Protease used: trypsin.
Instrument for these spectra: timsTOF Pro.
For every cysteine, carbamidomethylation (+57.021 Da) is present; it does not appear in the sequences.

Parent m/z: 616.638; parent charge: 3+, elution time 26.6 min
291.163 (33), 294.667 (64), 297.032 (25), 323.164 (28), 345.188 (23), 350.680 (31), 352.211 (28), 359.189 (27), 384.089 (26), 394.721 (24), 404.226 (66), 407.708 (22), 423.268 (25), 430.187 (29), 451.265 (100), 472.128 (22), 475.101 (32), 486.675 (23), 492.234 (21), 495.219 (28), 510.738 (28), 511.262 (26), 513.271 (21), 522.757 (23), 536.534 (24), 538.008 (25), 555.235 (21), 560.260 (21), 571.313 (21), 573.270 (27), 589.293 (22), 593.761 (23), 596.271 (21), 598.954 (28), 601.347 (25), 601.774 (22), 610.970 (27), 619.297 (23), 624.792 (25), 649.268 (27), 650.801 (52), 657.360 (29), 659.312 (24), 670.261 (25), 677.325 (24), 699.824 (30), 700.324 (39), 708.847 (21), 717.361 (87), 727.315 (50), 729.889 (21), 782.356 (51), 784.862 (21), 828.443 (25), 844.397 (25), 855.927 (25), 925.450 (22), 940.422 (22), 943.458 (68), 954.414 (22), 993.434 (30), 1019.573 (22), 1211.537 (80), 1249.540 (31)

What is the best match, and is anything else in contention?
  HTIVHESTDGNGPVWAK 99%

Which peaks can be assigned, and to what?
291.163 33 ?
294.667 64 b5 2+
297.032 25 ?
323.164 28 ?
345.188 23 ?
350.680 31 ?
352.211 28 ?
359.189 27 b6 2+
384.089 26 ?
394.721 24 ?
404.226 66 y3
407.708 22 ?
423.268 25 a4
430.187 29 ?
451.265 100 b4
472.128 22 ?
475.101 32 ?
486.675 23 ?
492.234 21 ?
495.219 28 ?
510.738 28 b9 2+
511.262 26 ?
513.271 21 ?
522.757 23 y10 2+
536.534 24 ?
538.008 25 ?
555.235 21 ?
560.260 21 ?
571.313 21 ?
573.270 27 ?
589.293 22 ?
593.761 23 ?
596.271 21 b11 2+
598.954 28 ?
601.347 25 ?
601.774 22 ?
610.970 27 prec-NH3 3+
619.297 23 ?
624.792 25 b12 2+
649.268 27 ?
650.801 52 ?
657.360 29 y6
659.312 24 ?
670.261 25 ?
677.325 24 ?
699.824 30 ?
700.324 39 ?
708.847 21 ?
717.361 87 b6
727.315 50 ?
729.889 21 ?
782.356 51 ?
784.862 21 ?
828.443 25 y8
844.397 25 ?
855.927 25 y16 2+
925.450 22 y9-H2O
940.422 22 ?
943.458 68 y9
954.414 22 ?
993.434 30 ?
1019.573 22 ?
1211.537 80 ?
1249.540 31 ?

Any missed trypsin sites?
No, none.

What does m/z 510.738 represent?
The ion observed at m/z 510.738 is b9 2+. It represents the first 9 residues (HTIVHESTD), charge 2+.

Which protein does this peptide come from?
Transferrin (TF2, B9U455, Salmo trutta), residues 504 to 520; number of other genes with the same peptide: 1.